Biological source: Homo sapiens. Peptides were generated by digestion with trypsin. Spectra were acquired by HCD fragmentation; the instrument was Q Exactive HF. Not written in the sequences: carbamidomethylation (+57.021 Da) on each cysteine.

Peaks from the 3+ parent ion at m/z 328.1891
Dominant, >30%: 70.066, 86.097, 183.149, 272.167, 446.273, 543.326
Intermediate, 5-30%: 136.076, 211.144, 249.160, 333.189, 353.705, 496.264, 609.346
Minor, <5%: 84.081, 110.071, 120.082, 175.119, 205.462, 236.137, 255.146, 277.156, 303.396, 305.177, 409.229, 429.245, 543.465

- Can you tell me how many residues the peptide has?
  Length: 8 residues.

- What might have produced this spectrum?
  1. YLPISHPR | 0.99

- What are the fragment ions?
  y1 175.119
y2 272.167
y3 409.229
y4 496.264
y5 609.346
y5++ 305.177
y6++ 353.705
y6+++ 236.137
b2 277.156
y2-NH3 255.146
a2 249.160
internal-LP-CO 183.149
internal-LP 211.144
P immonium 70.066
L/I immonium 86.097
H immonium 110.071
Y immonium 136.076